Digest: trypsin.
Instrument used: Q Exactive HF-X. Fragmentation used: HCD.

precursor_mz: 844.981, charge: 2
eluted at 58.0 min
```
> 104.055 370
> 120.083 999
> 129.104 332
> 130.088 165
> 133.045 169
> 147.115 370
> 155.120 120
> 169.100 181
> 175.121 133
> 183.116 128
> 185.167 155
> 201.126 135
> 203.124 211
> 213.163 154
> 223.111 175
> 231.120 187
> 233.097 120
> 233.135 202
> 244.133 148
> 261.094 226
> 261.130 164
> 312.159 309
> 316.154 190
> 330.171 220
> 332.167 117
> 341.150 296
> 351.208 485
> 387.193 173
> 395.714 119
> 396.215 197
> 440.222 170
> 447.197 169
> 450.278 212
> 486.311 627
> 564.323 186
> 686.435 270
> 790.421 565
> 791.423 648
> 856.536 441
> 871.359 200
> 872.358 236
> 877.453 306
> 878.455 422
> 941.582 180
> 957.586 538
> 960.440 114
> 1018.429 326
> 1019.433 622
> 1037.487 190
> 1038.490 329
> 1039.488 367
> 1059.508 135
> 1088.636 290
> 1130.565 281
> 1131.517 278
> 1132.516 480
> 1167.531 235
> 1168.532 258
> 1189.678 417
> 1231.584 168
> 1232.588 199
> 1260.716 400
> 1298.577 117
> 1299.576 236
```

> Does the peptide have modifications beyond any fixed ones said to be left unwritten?
No, none.

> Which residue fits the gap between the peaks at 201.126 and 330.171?
The peaks are 129.045 apart, matching glutamate (E) with residue mass 129.043.

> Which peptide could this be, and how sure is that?
1) ISEVATMTGLSIPTLR, 0.99

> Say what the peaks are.
104.055 = imm M, 175.121 = y1, 183.116 = b2-H2O, 201.126 = b2, 312.159 = b3-H2O, 316.154 = internal-SEV, 330.171 = b3, 387.193 = internal-SEVA, 486.311 = y4, 686.435 = y6, 856.536 = y8, 957.586 = y9, 1088.636 = y10, 1189.678 = y11, 1260.716 = y12
Further peaks fit a co-eluting peptide: M[+15.9949]LADIAVTDFDTFSK/2 at m/z 845.42, with 147.115 = y1, 261.130 = b2, 332.167 = b3, 447.197 = b4, 960.440 = y8, 1059.508 = y9